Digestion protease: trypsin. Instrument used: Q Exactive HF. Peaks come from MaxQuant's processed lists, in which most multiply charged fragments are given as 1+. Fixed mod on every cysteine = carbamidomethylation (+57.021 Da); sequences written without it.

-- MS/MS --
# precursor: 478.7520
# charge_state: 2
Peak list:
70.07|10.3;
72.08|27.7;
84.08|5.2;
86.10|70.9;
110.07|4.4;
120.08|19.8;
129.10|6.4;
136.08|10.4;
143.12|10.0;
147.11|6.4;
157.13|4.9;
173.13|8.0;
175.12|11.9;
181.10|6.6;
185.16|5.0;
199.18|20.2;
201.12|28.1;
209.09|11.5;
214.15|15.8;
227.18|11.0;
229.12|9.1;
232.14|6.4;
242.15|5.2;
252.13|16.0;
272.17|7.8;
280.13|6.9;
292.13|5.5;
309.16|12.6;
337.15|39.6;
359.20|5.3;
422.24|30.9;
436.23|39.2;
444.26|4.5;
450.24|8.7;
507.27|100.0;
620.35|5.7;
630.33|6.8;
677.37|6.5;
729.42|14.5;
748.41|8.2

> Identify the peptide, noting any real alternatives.
[Gln->pyro-Glu]-QPAGIAGFGR (confidence 99%)

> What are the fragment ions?
175.12 y1 +R; 232.14 y2 +G; 436.23 y4 +GF; 507.27 y5 +A; 620.35 y6 +I; 677.37 y7 +G; 748.41 y8 +A; 209.09 b2 +[Gln->pyro-Glu]-QP; 280.13 b3 +A; 337.15 b4 +G; 450.24 b5 +I; 181.10 a2; 252.13 a3; 309.16 a4; 422.24 a5; 242.15 int AGI; 70.07 imm. P; 86.10 imm. L/I; 120.08 imm. F

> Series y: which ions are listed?
y1, y2, y4, y5, y6, y7 and y8.

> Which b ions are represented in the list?
b2, b3, b4 and b5.

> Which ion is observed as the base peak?
You are looking at y5 at m/z 507.27, which corresponds to the last 5 residues (AGFGR), charge 1+.